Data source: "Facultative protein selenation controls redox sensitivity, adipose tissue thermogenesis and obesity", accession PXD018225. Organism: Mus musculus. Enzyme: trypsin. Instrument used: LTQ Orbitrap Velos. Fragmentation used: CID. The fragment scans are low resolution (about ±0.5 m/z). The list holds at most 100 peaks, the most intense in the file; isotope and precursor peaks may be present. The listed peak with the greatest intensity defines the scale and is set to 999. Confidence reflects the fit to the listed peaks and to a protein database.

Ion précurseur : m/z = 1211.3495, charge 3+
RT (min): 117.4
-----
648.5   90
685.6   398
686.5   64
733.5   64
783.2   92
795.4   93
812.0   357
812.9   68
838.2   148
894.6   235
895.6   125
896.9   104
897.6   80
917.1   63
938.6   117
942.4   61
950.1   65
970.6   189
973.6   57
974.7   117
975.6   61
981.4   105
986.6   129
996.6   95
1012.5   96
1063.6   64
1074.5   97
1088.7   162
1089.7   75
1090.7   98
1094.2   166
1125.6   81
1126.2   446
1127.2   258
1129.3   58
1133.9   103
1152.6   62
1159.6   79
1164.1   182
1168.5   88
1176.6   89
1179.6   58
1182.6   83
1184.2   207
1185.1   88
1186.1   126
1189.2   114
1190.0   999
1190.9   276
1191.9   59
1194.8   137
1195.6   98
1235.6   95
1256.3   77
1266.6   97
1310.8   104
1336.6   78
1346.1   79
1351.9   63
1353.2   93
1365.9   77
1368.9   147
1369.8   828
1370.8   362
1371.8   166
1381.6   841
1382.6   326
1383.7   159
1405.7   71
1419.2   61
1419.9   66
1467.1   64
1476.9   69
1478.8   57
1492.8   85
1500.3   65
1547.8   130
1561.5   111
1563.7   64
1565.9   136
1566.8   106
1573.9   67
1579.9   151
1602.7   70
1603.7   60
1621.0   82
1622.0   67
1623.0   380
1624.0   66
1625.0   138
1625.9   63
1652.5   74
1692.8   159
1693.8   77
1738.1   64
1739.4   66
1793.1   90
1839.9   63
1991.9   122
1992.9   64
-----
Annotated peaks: 733.5 -> y2; 974.7 -> y5; 1088.7 -> y6; 1565.9 -> y11; 1623.0 -> y12; 812.0 -> y12++; 1793.1 -> y14; 896.9 -> y14++; 970.6 -> y15++; 1126.2 -> y18++; 1184.2 -> y19++; 1419.2 -> y23++; 1492.8 -> y24++; 1602.7 -> y26++; 1652.5 -> y27++; 648.5 -> b4; 795.4 -> b5; 894.6 -> b6; 981.4 -> b7; 1266.6 -> b9; 1381.6 -> b10; 1478.8 -> b11; 1579.9 -> b12; 1692.8 -> b13; 1839.9 -> b14; 1351.9 -> y9-H2O; 996.6 -> b16-H2O++; 685.6 -> y9++ or y16+++; 1369.8 -> y9 or y22++; 895.6 -> b6 13C; 975.6 -> y5 13C; 1089.7 -> y6 13C; 1382.6 -> b10 13C; 1566.8 -> y11 13C; 1624.0 -> y12 13C; 1693.8 -> b13 13C
Putative peptide: (+229.16)-VVGYFVSGC(+125.05)DPTIM(+15.99)GIGPVPAINGALK(+229.16)K(+229.16) (99%)
Modifications: a TMT 6/10/11-plex tag on the N-terminus, N-ethylmaleimide on C9, oxidation on M14, a TMT 6/10/11-plex tag on K27 and a TMT 6/10/11-plex tag on K28
Theoretical neutral mass: 3631.0126 Da
Precursor mass error: +3.9 ppm
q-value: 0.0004
Neutral mass: 3631.027 Da
Order not fixed by the main ion series: G3-Y4, G8-C9, G15-I16, P18-I22, G24-L26